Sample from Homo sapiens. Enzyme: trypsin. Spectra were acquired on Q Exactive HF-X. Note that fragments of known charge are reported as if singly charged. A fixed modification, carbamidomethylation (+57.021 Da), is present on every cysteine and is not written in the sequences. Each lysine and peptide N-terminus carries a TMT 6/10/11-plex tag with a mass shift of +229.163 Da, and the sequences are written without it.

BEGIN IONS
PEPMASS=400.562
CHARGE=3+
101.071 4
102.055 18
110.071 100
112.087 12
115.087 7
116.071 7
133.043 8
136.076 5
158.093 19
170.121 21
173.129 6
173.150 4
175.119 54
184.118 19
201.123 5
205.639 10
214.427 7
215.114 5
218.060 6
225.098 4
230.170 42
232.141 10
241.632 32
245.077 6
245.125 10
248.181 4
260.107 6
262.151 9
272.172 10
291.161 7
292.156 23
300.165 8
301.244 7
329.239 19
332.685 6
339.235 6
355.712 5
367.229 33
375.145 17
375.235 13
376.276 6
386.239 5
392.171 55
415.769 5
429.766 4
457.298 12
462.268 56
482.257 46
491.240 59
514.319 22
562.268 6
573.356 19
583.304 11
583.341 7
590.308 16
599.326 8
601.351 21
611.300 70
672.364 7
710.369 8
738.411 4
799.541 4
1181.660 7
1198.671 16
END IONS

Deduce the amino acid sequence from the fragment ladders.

Precursor (3+) at m/z 400.562: neutral mass 1198.664 Da.

y series, C-terminal residue first, counted from water plus a proton (19.018):
y1 175.119: +156.101 = R
y2 262.151: +87.032 = S
y3 375.235: +113.084 = L/I
y4 462.268: +87.033 = S
y5 599.326: +137.058 = H
Remaining mass between the last y ion and MH+: 600.35 = a gap, not read here

b series, read from the N-terminus, beginning at a proton (1.007):
b1 329.239: +328.232 = V with the terminal +229.16
b2 457.298: +128.059 = Q
b3 514.319: +57.021 = G
b4 601.351: +87.032 = S
b5 738.411: +137.060 = H

The peptide that matches is VQGSHSLSR, with a calculated mass of 1198.662 Da. The mass differences alone cannot distinguish L from I.

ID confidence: secure
What each peak is:
Imm-Q 101.071
Imm-H 110.071
Imm-R-NH3 112.087
y1-NH3 158.093
y1 175.119
tag ion 230.170
y2-NH3 245.125
y2 262.151
y5-H2O^2 291.161
y5^2 300.165
a1 301.244
b1 329.239
y3 375.235
b2 457.298
y4 462.268
b3 514.319
a4 573.356
b4-H2O 583.341
y5 599.326
b4 601.351
b5 738.411